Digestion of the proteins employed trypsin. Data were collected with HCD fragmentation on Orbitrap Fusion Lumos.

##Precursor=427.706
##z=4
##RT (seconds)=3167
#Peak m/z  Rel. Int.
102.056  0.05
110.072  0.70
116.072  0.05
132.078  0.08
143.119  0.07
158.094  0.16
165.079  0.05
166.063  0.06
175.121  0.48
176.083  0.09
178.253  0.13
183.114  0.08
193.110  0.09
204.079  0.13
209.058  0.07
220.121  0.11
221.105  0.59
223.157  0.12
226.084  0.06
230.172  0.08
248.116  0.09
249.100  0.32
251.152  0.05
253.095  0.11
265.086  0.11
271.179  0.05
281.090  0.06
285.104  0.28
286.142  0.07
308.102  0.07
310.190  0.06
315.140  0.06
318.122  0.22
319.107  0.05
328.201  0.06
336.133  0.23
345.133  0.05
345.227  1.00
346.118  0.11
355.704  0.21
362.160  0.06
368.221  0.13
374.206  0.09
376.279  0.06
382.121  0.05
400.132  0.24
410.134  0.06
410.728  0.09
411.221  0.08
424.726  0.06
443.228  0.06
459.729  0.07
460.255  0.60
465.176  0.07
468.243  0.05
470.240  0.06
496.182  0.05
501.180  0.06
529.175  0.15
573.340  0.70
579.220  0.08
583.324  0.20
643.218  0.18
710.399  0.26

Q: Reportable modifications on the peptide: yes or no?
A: Yes. The peptide carries the following: oxidation on M1.

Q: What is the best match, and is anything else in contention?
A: M[Oxidation]HDENLNQHIDGLR
Confidence: probable
Competing matches: MH[Oxidation]DENLNQHIDGLR [unlikely]
The peaks do not settle the modification site.

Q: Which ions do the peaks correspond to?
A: imm. E (102.06); imm. H (110.07); y1-NH3 (158.09); y1 (175.12); b2-CH4SO (221.11); internal HI-CO (223.16); internal HI (251.15); internal HD (253.10); y2-NH3 (271.18); b2 (285.10); internal IDG (286.14); y3-NH3 (328.20); b3-CH4SO (336.13); y3 (345.23); y6++ (355.70); b3-H2O (382.12); b3 (400.13); y7-H2O++ (410.73); y7-NH3++ (411.22); y4-NH3 (443.23); y4 (460.26); b4-CH4SO (465.18); y8-NH3++ (468.24); internal NLNQ (470.24); internal HDEN (496.18); a4 (501.18); b4 (529.18); y5 (573.34); b5-CH4SO (579.22); b5 (643.22); y6 (710.40)

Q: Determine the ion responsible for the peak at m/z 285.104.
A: The ion observed at m/z 285.104 is b2. It represents the first 2 residues (MH), charge 1+.

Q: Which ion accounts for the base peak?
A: m/z: 345.227 | Ion: y3 | Description: the last 3 residues (GLR), charge 1+

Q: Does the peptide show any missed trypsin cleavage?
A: Count: 0.